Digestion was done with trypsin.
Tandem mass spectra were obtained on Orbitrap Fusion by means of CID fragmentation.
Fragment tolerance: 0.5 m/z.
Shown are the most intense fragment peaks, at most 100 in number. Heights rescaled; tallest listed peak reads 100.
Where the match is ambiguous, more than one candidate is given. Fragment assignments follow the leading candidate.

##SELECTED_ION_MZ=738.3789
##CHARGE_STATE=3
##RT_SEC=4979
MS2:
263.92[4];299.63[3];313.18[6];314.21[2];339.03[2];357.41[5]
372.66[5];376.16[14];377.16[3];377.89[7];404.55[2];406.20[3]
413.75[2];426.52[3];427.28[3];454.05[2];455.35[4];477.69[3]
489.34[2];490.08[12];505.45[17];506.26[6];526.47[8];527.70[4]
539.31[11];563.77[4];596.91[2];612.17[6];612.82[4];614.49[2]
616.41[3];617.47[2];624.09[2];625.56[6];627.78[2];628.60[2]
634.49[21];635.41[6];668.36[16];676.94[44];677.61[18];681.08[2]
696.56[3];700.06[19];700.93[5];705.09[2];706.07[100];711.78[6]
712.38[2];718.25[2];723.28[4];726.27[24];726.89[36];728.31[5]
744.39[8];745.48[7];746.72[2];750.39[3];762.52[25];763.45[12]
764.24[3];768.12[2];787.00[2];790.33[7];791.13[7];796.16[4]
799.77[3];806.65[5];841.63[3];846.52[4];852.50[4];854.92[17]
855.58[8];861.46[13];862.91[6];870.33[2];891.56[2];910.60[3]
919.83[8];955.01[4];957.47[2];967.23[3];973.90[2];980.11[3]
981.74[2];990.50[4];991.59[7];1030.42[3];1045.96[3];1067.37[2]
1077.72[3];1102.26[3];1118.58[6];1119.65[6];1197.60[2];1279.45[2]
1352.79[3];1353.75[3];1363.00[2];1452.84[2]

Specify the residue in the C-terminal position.
Lysine, written K.

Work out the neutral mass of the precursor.
(m/z − 1.00728) × 3 = 2212.115 Da.

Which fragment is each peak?
ion	m/z
precursor-H3PO4+++	706.07
b10++	676.94
y4	762.52
b11++	726.27
y3	634.49
b11-H3PO4++	677.61
b13++	854.92
y2	505.45
y1 or b9-H3PO4+++	376.16
y5	861.46
y4 M+1	763.45
b7-H2O++	490.08
b8-H2O++	539.31
b3-H3PO4	526.47
b14++	919.83
b5-H3PO4++	377.89
y7	1118.58
y3 M+1	635.41
y2 M+1	506.26
y7 M+1	1119.65
b4-H3PO4	625.56
b5	852.50
b3-H3PO4++	263.92
b10	1352.79
y3-H2O	616.41

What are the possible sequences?
[+229.1629]-RGT[+79.9663]VEGSVQEVQEEK[+229.1629] 0.99